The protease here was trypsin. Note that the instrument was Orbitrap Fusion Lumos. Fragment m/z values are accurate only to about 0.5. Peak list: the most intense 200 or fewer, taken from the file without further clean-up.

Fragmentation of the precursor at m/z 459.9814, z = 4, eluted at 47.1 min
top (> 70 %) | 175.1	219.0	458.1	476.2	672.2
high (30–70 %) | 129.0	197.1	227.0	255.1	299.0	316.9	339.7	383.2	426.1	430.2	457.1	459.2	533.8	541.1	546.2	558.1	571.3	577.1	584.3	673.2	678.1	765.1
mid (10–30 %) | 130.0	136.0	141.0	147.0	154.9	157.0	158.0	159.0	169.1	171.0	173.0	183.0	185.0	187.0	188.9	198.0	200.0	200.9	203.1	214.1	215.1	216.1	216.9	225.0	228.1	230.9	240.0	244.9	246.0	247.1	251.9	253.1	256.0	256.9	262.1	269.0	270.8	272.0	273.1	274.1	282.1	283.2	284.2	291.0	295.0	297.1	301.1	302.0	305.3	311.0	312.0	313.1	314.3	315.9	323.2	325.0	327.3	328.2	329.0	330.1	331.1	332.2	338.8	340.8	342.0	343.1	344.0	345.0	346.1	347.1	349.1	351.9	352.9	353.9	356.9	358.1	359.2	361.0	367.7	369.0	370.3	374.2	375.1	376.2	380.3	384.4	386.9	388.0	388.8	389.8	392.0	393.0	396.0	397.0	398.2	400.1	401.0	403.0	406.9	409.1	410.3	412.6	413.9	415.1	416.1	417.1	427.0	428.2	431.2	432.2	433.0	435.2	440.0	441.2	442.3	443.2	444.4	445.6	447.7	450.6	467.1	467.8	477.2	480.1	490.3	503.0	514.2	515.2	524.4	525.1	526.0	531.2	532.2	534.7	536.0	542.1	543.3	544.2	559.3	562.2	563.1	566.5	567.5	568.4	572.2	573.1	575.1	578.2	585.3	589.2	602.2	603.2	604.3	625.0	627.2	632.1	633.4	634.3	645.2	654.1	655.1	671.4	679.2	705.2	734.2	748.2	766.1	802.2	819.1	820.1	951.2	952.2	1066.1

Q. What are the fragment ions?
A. 175.1 y1 +R, 312.0 y2 +H, 426.1 y3 +N, 541.1 y4 +D, 678.1 y5 +H, 339.7 y5^2+, 765.1 y6 +S, 383.2 y6^2+, 476.2 y8^2+ +GE, 533.8 y9^2+ +D, 584.3 y10^2+ +T, 571.3 b5, 427.0 y3 13C, 542.1 y4 13C, 572.2 b5 13C, 679.2 y5 13C, 766.1 y6 13C

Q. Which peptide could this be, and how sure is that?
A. KVMVIVTDGESHDNHR
Match probability: 0.99

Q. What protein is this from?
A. Integrin alpha-1 (ITGA1, P56199), residues 274 to 289.

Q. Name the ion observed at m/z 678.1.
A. For m/z 678.1, the assignment is y5: the last 5 residues (HDNHR), charge 1+.